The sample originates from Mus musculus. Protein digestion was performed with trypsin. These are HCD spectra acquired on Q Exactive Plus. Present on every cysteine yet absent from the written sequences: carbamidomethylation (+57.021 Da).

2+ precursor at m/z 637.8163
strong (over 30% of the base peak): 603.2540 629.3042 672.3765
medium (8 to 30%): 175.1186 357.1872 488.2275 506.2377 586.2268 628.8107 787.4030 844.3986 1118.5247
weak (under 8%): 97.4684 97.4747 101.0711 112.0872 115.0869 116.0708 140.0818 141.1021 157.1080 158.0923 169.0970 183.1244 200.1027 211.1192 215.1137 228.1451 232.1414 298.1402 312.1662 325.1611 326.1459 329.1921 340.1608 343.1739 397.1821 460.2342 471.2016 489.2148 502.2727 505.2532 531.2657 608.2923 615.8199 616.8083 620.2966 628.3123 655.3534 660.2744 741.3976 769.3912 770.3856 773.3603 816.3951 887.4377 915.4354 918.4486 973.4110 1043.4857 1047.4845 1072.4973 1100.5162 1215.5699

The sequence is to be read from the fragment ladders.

A neutral mass of 1273.618 Da follows from the precursor at m/z 637.8163 with charge 2+.

y ladder, starting at 19.018 for water plus a proton, read from the C-terminus:
y1 175.1186: +156.1008 = R
y2 232.1414: +57.0228 = G
y? 502.2727: +270.1313 = possibly N + R (order not shown)
y? 672.3765: +170.1038 = possibly A + V, or G + L/I (order not shown)
y? 787.4030: +115.0265 = tentatively D
y? 918.4486: +131.0456 = M
y? 1047.4845: +129.0359 = E
y? 1118.5247: +71.0402 = A
How far from the last y ion to MH+? 156.10 = R

Stepping through the b ions from the N-terminus, beginning from a proton (1.007):
b2 228.1451: +227.1378 = possibly A + R, or L/I + N, or Q + V (order not shown)
b3 357.1872: +129.0421 = E
b4 488.2275: +131.0403 = M
b5 603.2540: +115.0265 = tentatively D
b6 660.2744: +57.0204 = G
b7 773.3603: +113.0859 = L/I
b8 844.3986: +71.0383 = A
b9 915.4354: +71.0368 = A
b10 1043.4857: +128.0503 = Q
b11 1100.5162: +57.0305 = G
Gap between the last b ion and the whole peptide (MH+, less water): 156.10 = R

The steps fix RAEM<gap 115.0265>GLAAQGR, where a mass stands for residues that they leave open. L stands for leucine or isoleucine, which have the same mass.

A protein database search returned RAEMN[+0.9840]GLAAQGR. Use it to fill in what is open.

N[+0.9840] weighs 115.027, for the gap of 115.0265.
Total: 1273.620 Da calculated, 1273.618 Da from the precursor.

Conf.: 0.99
Fragment assignments: 101.0711 is imm. Q | 112.0872 is imm. R-NH3 | 157.1080 is y1-H2O | 158.0923 is y1-NH3 | 175.1186 is y1 | 200.1027 is internal AQ | 211.1192 is b2-NH3 | 215.1137 is y2-NH3 | 228.1451 is b2 | 232.1414 is y2 | 329.1921 is a3 | 340.1608 is b3-NH3 | 343.1739 is y3-NH3 | 357.1872 is b3 | 460.2342 is a4 | 471.2016 is b4-NH3 | 488.2275 is b4 | 502.2727 is y5 | 586.2268 is b5-NH3 | 603.2540 is b5 | 628.8107 is p-H2O^2 | 629.3042 is p-NH3^2 | 655.3534 is y7-NH3 | 660.2744 is b6 | 672.3765 is y7 | 770.3856 is y8-NH3 | 773.3603 is b7 | 787.4030 is y8 | 844.3986 is b8 | 887.4377 is a9 | 915.4354 is b9 | 918.4486 is y9 | 1043.4857 is b10 | 1047.4845 is y10 | 1100.5162 is b11 | 1118.5247 is y11